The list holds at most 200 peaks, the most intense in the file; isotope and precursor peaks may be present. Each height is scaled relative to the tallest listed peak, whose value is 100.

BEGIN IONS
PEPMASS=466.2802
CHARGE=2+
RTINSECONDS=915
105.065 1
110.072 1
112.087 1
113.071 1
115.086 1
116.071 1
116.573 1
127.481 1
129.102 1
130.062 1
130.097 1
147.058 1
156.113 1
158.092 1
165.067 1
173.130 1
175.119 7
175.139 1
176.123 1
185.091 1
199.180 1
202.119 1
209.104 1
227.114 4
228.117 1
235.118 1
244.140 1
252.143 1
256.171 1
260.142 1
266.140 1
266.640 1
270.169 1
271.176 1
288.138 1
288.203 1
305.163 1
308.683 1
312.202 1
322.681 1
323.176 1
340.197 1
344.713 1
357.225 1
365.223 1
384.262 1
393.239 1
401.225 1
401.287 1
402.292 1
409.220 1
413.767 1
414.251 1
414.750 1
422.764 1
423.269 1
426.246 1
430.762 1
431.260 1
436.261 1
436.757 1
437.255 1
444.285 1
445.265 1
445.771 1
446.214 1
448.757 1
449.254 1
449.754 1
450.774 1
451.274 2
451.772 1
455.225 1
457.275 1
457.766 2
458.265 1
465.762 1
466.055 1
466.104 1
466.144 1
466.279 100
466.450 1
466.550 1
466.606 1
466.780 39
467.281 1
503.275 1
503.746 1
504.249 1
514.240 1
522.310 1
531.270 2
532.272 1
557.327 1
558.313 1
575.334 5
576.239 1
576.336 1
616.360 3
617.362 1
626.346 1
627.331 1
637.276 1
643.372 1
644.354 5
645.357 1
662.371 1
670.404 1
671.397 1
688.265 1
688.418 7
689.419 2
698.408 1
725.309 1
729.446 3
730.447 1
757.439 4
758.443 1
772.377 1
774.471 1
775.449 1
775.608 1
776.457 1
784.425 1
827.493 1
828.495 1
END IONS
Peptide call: SRIC(pam)IIR
How sure: 90%
Molecular formula: C39H74N14O10S
Error: +2.7 ppm
Intensity explained: 72%
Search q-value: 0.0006
Protein: Large ribosomal subunit protein bL28 (rpmB, B2URC9)
Residues: 2-8
Taxon: Akkermansia muciniphila
Neutral mass: 930.546 Da
Assigned peaks: 112.087 imm(R-17) | 158.092 y1-17 | 175.119 y1 | 176.123 y1 M+1 | 227.114 b2-17 | 228.117 b2-17 M+1 | 244.140 b2 | 260.142 IC(pam)-28 internal | 266.140 b4(2+) | 266.640 b4(2+) M+1 | 271.176 y2-17 | 288.138 IC(pam) internal | 288.203 y2 | 322.681 b5(2+) | 340.197 b3-17 | 344.713 y5(2+) | 357.225 b3 | 384.262 y3-17 | 401.225 IC(pam)I internal | 401.287 y3 | 402.292 y3 M+1 | 414.251 y6-17(2+) | 414.750 y6-17(2+) M+1 | 422.764 y6(2+) | 423.269 y6(2+) M+1 | 457.275 precursor-18(2+) | 457.766 precursor-17(2+) | 458.265 precursor-17(2+) M+1 | 466.279 precursor(2+) | 503.275 a4 | 514.240 b4-17 | 531.270 b4 | 532.272 b4 M+1 | 557.327 y4-18 | 575.334 y4 | 576.336 y4 M+1 | 616.360 a5 | 617.362 a5 M+1 | 626.346 b5-18 | 627.331 b5-17 | 644.354 b5 | 645.357 b5 M+1 | 671.397 y5-17 | 688.418 y5 | 689.419 y5 M+1 | 729.446 a6 | 730.447 a6 M+1 | 757.439 b6 | 758.443 b6 M+1 | 827.493 y6-17 | 828.495 y6-17 M+1

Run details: The sample originates from Akkermansia muciniphila ATCC BAA-835. Recorded for this sample: strain: MucT (ATCC BAA-835); material: cells; medium: basal medium; treatment: vehicle control; time: 12 h. The enzyme used for digestion was trypsin. Recorded with HCD fragmentation (instrument: Orbitrap Exploris 480).